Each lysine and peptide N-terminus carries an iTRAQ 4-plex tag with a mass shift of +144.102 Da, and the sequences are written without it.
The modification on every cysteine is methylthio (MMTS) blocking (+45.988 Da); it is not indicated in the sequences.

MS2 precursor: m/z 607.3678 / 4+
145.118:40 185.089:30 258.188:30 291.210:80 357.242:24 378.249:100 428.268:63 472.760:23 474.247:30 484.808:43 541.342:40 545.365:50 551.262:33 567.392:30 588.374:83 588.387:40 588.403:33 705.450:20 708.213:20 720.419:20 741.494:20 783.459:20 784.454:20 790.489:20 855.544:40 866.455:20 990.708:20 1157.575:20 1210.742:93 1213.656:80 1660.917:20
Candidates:
* KQPVNLIELLEATTPISK (0.99)
Modified residues: only the fixed ones; Formula: C102[13C]9H192N25[15N]3O31; Theoretical neutral mass: 2425.4521 Da; Precursor error: -4.1 ppm; Bond coverage: 10 of 17; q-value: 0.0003; Precursor neutral mass: 2425.442 Da; Order not shown by the fragments: K1-Q2, P3-V4, L9-A12, P15-I16
Marked peaks: y2 (378.249), b8 (1210.742), y1 (291.210), b5++ (428.268), b2 (545.365), b6++ (484.808), b7++ (541.342), y4 (588.387), b5 (855.544), b4 (741.494), y6 (790.489)

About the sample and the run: The sample was taken from Arabidopsis thaliana. Experimental condition: material: root; fraction: SCX fraction 48. The protease used was trypsin. Instrument | TripleTOF 5600.